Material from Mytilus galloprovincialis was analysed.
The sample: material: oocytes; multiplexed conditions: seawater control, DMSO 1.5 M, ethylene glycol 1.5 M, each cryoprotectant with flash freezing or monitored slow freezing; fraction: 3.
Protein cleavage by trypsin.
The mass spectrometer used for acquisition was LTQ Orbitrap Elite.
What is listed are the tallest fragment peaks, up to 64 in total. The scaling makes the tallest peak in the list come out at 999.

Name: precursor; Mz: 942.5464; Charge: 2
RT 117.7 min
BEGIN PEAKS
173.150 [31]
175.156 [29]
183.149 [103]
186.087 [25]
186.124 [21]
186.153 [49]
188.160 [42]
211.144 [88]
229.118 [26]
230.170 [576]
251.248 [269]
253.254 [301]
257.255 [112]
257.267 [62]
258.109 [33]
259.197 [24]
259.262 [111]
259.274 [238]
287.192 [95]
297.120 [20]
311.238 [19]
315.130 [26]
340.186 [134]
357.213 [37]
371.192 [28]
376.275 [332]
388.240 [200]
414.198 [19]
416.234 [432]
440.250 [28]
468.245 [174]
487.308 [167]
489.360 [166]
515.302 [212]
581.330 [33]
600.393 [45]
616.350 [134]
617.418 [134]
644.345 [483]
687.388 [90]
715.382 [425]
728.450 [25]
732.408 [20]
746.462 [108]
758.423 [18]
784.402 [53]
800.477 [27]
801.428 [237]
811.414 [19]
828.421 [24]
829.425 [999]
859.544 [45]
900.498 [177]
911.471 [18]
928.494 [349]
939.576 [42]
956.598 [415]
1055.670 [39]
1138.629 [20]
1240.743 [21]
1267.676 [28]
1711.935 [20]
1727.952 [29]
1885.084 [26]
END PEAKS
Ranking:
#1 (+229.16)-GEVEANVPLEQIK(+229.16) 99%
Theoretical neutral mass: 1883.0770 Da
Error: +0.7 ppm
Matched intensity: 81%
Backbone bonds with an ion: 12 of 12
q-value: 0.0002
Source protein: Uncharacterized protein (MGAL_10B055462, A0A8B6GZE3)
Taxon: Mytilus galloprovincialis
Measured neutral mass: 1883.078 Da
Stretches of unproven order: none
Fragment matches: [(376.275, "y1"), (489.360, "y2"), (617.418, "y3"), (746.462, "y4"), (859.544, "y5"), (956.598, "y6"), (1055.670, "y7"), (1240.743, "y9"), (287.192, "b1"), (416.234, "b2"), (515.302, "b3"), (644.345, "b4"), (715.382, "b5"), (829.425, "b6"), (928.494, "b7"), (1138.629, "b9"), (1267.676, "b10"), (600.393, "y3-NH3"), (728.450, "y4-H2O"), (939.576, "y6-NH3"), (811.414, "b6-H2O"), (911.471, "b7-NH3"), (259.197, "a1"), (388.240, "a2"), (487.308, "a3"), (616.350, "a4"), (687.388, "a5"), (801.428, "a6"), (900.498, "a7"), (183.149, "int. PL-CO"), (186.087, "int. AN"), (211.144, "int. PL"), (229.118, "int. EV"), (258.109, "int. EQ"), (297.120, "int. EAN-H2O"), (315.130, "int. EAN"), (340.186, "int. PLE"), (371.192, "int. LEQ"), (414.198, "int. VEAN"), (468.245, "int. PLEQ"), (581.330, "int. PLEQI"), (230.170, "tag ion")]